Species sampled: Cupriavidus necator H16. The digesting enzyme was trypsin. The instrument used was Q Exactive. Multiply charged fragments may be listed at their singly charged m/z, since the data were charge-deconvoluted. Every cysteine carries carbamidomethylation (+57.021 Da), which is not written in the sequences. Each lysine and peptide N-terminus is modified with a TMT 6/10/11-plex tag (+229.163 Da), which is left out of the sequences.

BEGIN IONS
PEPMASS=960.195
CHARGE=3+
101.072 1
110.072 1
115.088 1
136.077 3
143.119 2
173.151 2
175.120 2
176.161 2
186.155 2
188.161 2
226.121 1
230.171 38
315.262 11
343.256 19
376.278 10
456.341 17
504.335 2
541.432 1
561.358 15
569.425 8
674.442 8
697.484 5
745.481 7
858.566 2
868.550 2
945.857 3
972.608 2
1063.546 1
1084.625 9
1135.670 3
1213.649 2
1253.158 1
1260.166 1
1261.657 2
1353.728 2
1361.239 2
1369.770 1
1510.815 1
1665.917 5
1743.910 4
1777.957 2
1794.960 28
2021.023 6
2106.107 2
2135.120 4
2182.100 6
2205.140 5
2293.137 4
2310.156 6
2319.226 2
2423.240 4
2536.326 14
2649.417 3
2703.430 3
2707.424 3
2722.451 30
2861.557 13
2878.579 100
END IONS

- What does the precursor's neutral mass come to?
  Neutral mass: 2877.563 Da; formula: (m/z − 1.00728) × 3.

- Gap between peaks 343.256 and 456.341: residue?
  For a gap of 113.085, the match is leucine or isoleucine (L/I), with residue mass 113.084.

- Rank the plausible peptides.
  ILIQGNTDERGTSEYNLALGQK, 0.99

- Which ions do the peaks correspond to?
  - parent, 2878.579
- tag ion, 230.171
- y14, 1794.960
- b1, 343.256
- b2, 456.341
- y3, 561.358
- y21, 2536.326
- a1, 315.262
- y1, 376.278
- b8, 1084.625
- y4, 674.442
- b3, 569.425
- y5, 745.481
- y18, 2182.100
- y19, 2310.156
- b16, 2021.023
- b18, 2205.140
- b4, 697.484
- y13, 1665.917
- y19-NH3, 2293.137
- b14, 1743.910
- y20, 2423.240
- y8, 1135.670
- imm. Y, 136.077
- b6, 868.550
- y2, 504.335
- y6, 858.566
- y7, 972.608
- b10, 1369.770
- a3, 541.432
- imm. Q, 101.072
- b12-NH3, 1510.815
- y21-NH3++, 1260.166

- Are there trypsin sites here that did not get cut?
  1, after R10.